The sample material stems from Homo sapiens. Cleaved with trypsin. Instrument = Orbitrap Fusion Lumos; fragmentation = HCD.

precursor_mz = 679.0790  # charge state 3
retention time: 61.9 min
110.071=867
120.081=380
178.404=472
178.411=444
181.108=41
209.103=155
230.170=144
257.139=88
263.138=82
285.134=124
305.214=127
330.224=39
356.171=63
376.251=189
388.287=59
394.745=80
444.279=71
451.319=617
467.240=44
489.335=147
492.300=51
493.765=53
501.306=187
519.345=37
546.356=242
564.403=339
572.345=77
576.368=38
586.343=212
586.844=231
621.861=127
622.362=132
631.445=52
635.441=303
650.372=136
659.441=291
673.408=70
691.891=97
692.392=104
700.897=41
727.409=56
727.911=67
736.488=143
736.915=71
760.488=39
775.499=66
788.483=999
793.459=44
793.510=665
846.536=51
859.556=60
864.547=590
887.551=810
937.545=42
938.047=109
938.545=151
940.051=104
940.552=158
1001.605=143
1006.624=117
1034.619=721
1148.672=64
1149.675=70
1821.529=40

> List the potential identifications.
[+304.2071]-ALGLEVFHAGTALK[+304.2071]
Chance of being right: 99%

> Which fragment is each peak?
110.071  imm. H
120.081  imm. F
181.108  HA-CO internal
209.103  HA internal
257.139  FH-CO internal
285.134  FH internal
305.214  whole tag
356.171  FHA internal
376.251  b1
451.319  y1
489.335  b2
492.300  y7-H2O 2+
501.306  y7 2+
546.356  b3
564.403  y2
586.343  b8 2+
586.844  b8 2+ 13C
621.861  b9 2+
622.362  b9 2+ 13C
631.445  a4
635.441  y3
650.372  b10 2+
659.441  b4
673.408  p-NH3 3+
691.891  b11-H2O 2+
692.392  b11-H2O 2+ 13C
700.897  b11 2+
727.409  b12-H2O 2+
727.911  b12-H2O 2+ 13C
736.488  y4
760.488  a5
775.499  y5-H2O
788.483  b5
793.510  y5
846.536  y6-H2O
859.556  a6
864.547  y6
887.551  b6
1001.605  y7
1006.624  a7
1034.619  b7
1148.672  y8
1149.675  y8 13C